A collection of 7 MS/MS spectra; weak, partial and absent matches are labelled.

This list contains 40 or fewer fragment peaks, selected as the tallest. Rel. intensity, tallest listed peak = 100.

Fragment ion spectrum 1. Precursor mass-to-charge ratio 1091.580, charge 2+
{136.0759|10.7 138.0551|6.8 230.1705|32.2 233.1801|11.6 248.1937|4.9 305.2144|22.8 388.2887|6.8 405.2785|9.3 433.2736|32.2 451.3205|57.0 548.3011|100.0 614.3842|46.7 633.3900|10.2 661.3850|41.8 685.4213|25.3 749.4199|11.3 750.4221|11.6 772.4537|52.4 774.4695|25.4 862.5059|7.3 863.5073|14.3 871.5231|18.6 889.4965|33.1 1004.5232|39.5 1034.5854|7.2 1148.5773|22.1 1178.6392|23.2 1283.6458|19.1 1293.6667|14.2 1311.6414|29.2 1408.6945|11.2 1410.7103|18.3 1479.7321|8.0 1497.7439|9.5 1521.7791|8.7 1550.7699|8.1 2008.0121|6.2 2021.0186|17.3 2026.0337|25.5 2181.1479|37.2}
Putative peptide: [+304.2071]-QDILDDSGYVSAYK[+304.2071]
Estimated confidence: 0.99
Alternatives: none found
Modified residues: a TMTpro tag on the N-terminus and a TMTpro tag on K14
Precursor neutral mass: 2181.145 Da
Explained peaks: y1 451.3205 | y2 614.3842 | y3 685.4213 | y4 772.4537 | y5 871.5231 | y6 1034.5854 | y8 1178.6392 | y9 1293.6667 | y10 1408.6945 | y11 1521.7791 | b1 433.2736 | b2 548.3011 | b3 661.3850 | b4 774.4695 | b5 889.4965 | b6 1004.5232 | b8 1148.5773 | b9 1311.6414 | b10 1410.7103 | b11 1497.7439 | b11-H2O 1479.7321 | b12-H2O 1550.7699 | a1 405.2785 | a3 633.3900 | a9 1283.6458 | imm Y 136.0759 | whole tag 305.2144

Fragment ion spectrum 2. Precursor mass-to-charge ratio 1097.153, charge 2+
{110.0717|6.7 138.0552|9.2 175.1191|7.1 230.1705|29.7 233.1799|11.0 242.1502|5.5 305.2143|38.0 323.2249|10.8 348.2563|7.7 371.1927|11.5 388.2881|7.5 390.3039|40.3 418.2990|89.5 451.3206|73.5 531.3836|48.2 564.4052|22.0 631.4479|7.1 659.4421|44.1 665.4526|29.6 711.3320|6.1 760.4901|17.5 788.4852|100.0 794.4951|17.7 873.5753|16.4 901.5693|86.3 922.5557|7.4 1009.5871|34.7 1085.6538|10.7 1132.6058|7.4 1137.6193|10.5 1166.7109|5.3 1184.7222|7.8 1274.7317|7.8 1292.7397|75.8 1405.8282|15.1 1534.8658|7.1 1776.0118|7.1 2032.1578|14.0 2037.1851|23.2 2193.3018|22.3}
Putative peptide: [+304.2071]-ILQELPSVSQETLK[+304.2071]
Estimated confidence: 0.99
Alternatives: none found
Modified residues: a TMTpro tag on the N-terminus and a TMTpro tag on K14
Precursor neutral mass: 2192.291 Da
Explained peaks: y1 451.3206 | y2 564.4052 | y3 665.4526 | y4 794.4951 | y5 922.5557 | y6 1009.5871 | y9 1292.7397 | y10 1405.8282 | y11 1534.8658 | y13 1776.0118 | b1 418.2990 | b2 531.3836 | b3 659.4421 | b4 788.4852 | b5 901.5693 | b7 1085.6538 | b8 1184.7222 | y9-H2O 1274.7317 | b8-H2O 1166.7109 | a1 390.3039 | a3 631.4479 | a4 760.4901 | a5 873.5753 | precursor 2193.3018 | int(LQ) 242.1502 | int(LQE) 371.1927 | whole tag 305.2143

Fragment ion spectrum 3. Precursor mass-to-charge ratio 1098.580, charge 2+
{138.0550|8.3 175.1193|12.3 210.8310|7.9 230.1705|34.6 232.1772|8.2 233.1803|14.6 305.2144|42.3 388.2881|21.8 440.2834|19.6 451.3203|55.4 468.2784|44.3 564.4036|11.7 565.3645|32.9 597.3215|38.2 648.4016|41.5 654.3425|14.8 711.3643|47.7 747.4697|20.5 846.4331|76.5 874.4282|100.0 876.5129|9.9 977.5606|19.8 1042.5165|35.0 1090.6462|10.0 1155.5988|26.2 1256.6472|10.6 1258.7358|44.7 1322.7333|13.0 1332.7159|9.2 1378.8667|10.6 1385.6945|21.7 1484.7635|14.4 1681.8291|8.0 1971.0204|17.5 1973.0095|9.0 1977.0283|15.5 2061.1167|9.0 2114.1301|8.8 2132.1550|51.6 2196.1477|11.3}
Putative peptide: [+304.2071]-YEGGYPALTEVM[+15.9949]NK[+304.2071]
Estimated confidence: 0.99
Alternatives: none found
Modified residues: a TMTpro tag on the N-terminus, oxidation on M12 and a TMTpro tag on K14
Precursor neutral mass: 2195.145 Da
Explained peaks: y1 451.3203 | y2 565.3645 | y9 1322.7333 | b1 468.2784 | b2 597.3215 | b3 654.3425 | b4 711.3643 | b5 874.4282 | b7 1042.5165 | b8 1155.5988 | b9 1256.6472 | b10 1385.6945 | b11 1484.7635 | y3-CH4SO 648.4016 | y4-CH4SO 747.4697 | y5-CH4SO 876.5129 | y6-CH4SO 977.5606 | y7-CH4SO 1090.6462 | y9-CH4SO 1258.7358 | a1 440.2834 | a5 846.4331 | precursor 2196.1477 | whole tag 305.2144

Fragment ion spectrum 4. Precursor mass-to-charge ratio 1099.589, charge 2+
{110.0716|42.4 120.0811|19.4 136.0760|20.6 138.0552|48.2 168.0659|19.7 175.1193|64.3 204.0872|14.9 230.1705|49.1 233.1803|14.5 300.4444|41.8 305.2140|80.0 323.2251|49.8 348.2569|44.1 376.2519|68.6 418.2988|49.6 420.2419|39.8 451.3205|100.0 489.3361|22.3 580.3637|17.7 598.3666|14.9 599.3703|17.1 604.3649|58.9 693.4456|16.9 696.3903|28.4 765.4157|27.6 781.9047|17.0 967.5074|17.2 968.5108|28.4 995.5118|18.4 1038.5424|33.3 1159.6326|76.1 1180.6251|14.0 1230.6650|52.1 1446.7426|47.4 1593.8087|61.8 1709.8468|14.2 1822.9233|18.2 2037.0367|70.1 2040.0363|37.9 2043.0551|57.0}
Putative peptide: unassigned
Precursor neutral mass: 2197.163 Da

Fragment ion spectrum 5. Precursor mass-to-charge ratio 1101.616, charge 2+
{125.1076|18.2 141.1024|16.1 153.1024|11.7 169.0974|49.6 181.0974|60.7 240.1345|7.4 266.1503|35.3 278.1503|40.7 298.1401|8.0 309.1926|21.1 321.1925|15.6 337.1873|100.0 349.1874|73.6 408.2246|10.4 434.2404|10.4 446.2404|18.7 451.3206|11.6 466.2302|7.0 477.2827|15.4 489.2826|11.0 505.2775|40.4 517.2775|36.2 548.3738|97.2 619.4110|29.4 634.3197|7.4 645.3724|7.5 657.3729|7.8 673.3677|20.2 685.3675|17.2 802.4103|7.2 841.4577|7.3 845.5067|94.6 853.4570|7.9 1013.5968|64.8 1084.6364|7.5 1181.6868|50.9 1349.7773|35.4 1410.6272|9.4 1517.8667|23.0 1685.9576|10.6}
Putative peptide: [+304.2071]-RQPPARPESPPPAERGR
Estimated confidence: 0.40
Alternatives: [+304.2071]-PMSSPEMK[+304.2071]SAPK[+304.2071] [0.05]
Precursor neutral mass: 2201.217 Da
Explained peaks for the first candidate: y4 517.2775 | y6 685.3675 | b11 1517.8667 | b13 1685.9576

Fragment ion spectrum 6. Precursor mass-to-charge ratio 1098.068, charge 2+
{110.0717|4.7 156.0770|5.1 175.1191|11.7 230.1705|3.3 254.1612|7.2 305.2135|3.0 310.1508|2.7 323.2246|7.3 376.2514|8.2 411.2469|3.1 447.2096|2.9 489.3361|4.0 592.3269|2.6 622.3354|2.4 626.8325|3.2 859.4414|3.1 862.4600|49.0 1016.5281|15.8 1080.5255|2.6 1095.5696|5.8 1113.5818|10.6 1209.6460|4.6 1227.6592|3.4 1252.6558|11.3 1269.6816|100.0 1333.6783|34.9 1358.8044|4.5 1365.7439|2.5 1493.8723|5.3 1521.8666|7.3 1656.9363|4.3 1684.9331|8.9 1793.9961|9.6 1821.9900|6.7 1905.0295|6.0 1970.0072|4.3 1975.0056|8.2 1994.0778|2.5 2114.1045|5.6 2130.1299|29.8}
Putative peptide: no reliable match
Precursor neutral mass: 2194.121 Da

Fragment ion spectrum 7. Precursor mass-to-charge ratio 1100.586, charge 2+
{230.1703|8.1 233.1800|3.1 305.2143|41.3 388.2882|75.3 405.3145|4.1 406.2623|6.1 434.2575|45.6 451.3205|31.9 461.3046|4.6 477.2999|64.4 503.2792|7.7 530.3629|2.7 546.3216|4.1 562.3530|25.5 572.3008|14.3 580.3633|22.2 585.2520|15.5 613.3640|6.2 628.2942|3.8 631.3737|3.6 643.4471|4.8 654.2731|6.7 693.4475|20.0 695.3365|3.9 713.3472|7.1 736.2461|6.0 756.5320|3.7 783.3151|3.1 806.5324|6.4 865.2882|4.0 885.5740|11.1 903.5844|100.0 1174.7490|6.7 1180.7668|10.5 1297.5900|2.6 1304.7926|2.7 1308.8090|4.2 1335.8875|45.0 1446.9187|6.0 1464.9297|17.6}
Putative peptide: unassigned
Precursor neutral mass: 2199.157 Da

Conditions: Sample species: Homo sapiens. The proteins had been digested by trypsin. The instrument used was Q Exactive HF-X. The software merged each recognised isotope cluster into one peak at charge 1.